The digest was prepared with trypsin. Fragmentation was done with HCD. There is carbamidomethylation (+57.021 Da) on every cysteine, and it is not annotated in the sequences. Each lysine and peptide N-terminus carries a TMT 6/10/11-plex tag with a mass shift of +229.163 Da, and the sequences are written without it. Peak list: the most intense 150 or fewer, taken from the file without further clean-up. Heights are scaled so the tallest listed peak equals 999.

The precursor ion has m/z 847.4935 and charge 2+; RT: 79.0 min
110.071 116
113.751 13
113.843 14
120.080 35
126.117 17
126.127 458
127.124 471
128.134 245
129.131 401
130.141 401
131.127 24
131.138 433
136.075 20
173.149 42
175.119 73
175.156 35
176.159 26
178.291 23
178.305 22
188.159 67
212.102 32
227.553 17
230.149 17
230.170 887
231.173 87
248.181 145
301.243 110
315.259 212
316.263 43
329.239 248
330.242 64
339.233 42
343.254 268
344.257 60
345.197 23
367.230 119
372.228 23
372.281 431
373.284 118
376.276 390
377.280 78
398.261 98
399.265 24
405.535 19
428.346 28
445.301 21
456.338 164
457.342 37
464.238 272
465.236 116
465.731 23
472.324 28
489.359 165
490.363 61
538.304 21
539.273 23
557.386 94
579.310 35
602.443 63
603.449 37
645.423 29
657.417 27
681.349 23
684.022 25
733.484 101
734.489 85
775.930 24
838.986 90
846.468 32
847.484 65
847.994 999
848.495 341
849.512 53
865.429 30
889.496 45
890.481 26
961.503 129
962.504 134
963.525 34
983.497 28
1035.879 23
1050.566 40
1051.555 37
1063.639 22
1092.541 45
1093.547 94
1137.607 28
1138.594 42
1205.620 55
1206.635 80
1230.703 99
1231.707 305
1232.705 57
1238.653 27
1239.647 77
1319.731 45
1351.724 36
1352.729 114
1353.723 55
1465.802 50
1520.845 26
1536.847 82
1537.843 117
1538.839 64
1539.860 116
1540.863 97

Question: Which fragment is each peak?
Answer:
376.276,y1
489.359,y2
602.443,y3
733.484,y4
1050.566,y7
1137.607,y8
1238.653,y9
1351.724,y10
343.254,b1
456.338,b2
557.386,b3
961.503,b7
1092.541,b8
1205.620,b9
315.259,a1
428.346,a2
838.986,parent-NH3(2+)
230.170,intact tag
126.117,reporter
126.127,reporter
127.124,reporter
128.134,reporter
129.131,reporter
130.141,reporter
131.138,reporter
231.173,intact tag iso1
316.263,a1 iso1
344.257,b1 iso1
377.280,y1 iso1
457.342,b2 iso1
490.363,y2 iso1
603.449,y3 iso1
734.489,y4 iso1
962.504,b7 iso1

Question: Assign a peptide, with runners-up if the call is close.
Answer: ILTSSDDMLIK (0.99)